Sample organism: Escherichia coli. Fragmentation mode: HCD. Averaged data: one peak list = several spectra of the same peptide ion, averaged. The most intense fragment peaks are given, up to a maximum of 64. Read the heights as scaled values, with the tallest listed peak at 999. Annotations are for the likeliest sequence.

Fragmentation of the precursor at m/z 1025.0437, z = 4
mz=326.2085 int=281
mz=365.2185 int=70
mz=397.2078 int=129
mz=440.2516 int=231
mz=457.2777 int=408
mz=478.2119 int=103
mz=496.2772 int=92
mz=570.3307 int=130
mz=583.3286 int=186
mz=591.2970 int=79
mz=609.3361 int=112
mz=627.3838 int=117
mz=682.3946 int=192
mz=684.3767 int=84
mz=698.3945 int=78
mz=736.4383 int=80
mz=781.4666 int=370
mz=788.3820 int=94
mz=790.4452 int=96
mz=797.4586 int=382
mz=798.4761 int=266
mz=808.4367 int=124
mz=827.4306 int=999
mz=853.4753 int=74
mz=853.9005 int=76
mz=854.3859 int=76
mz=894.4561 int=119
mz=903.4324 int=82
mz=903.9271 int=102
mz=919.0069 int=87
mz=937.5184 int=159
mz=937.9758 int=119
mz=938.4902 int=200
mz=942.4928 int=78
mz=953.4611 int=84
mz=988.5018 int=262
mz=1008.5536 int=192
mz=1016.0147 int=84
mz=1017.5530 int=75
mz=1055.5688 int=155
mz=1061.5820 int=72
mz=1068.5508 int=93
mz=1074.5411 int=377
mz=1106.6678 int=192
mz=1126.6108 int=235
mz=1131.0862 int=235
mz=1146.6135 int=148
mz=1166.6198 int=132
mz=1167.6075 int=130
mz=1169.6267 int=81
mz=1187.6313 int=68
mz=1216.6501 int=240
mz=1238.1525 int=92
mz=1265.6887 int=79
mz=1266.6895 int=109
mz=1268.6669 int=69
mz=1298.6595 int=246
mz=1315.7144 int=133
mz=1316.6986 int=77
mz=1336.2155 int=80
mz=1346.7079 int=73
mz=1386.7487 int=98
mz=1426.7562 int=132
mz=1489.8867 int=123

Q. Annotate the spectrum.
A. y4 457.28, y6 +GL 627.38, y7 +Y 790.45, y8 +F 937.52, y9 +A 1008.55, y11 +AH 1216.65, y12 +V 1315.71, y13 +A 1386.75, y16²⁺ +TGA 808.44, y18²⁺ +GD 894.46, y19²⁺ +S 937.98, y20²⁺ +T 988.50, y22²⁺ +TA 1074.54, y23²⁺ +L 1131.09, y24²⁺ +I 1187.63, y25²⁺ +T 1238.15, y27²⁺ +PV 1336.22, y35³⁺ 1169.63, b4 478.21, b5 +I 591.30, b8 +LTH 942.49, b9 +I 1055.57, b10 +A 1126.61, b12 +GD 1298.66, b13 +K 1426.76, b17²⁺ 919.01, b19³⁺ +LT 684.38, b20²⁺ +A 1061.58, y4-NH3 440.25, b11-NH3 1166.62, b19-NH3²⁺ 1017.55, b22-H2O²⁺ 1146.61, y19²⁺ isotope 938.49, b11-NH3 isotope 1167.61, y12 isotope 1316.70

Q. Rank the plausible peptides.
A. FMAQILTHIAGDKPVTILTATSGDTGAAVAHAFYGLPNVK (very strong)

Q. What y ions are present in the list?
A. y4, y6, y7, y8, y9, y11, y12, y13, y16, y18, y19, y20, y22, y23, y24, y25, y27 and y35.

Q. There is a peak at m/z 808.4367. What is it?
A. m/z 808.4367 is y16²⁺: the last 16 residues (TGAAVAHAFYGLPNVK), charge 2+.

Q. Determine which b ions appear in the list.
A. b4, b5, b8, b9, b10, b12, b13, b17, b19 and b20.